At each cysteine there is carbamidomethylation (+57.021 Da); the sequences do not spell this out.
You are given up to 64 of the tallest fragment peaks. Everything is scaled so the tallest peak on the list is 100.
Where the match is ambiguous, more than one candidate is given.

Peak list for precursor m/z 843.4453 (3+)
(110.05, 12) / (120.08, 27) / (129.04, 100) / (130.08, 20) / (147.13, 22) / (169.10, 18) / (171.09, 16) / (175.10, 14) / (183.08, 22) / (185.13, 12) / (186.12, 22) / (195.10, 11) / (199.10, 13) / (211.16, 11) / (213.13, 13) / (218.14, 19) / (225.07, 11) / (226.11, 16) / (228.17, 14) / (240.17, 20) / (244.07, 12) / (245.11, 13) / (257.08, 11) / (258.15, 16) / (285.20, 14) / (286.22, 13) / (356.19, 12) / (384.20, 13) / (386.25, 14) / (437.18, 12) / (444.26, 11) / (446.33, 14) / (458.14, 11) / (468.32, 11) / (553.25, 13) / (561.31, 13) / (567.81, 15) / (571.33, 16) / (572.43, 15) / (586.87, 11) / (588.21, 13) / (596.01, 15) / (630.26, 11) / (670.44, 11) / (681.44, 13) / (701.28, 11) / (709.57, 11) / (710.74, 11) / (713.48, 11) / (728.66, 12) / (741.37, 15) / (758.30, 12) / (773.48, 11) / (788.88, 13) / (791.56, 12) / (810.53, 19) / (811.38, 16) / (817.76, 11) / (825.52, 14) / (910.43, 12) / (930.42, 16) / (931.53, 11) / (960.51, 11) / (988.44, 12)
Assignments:
- y1-18, 129.04
- y1, 147.13
- b2-17, 169.10
- b2, 186.12
- y2, 218.14
- b3-17, 226.11
- y4, 446.33
- y5, 561.31
- b7, 571.33
- b8, 670.44
- y7, 773.48
- y10, 988.44
Candidates, best first:
1) GKGAVSAVQQELDKESGALVDEVAK, high, 90%
Formula: C107H182N30O40; Monoisotopic mass: 2527.3130 Da; Precursor mass error: +0.4 ppm; Share of listed intensity explained: 28%; Cleavages seen: 9 of 24; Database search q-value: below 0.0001; Protein match: Methionine aminopeptidase 2 (Metap2, O08663); Precursor neutral mass: 2527.314 Da

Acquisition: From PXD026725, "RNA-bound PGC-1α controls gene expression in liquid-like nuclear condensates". Organism: Mus musculus. Protein digestion was performed with trypsin. Expect fragment mass errors of up to 0.5 m/z.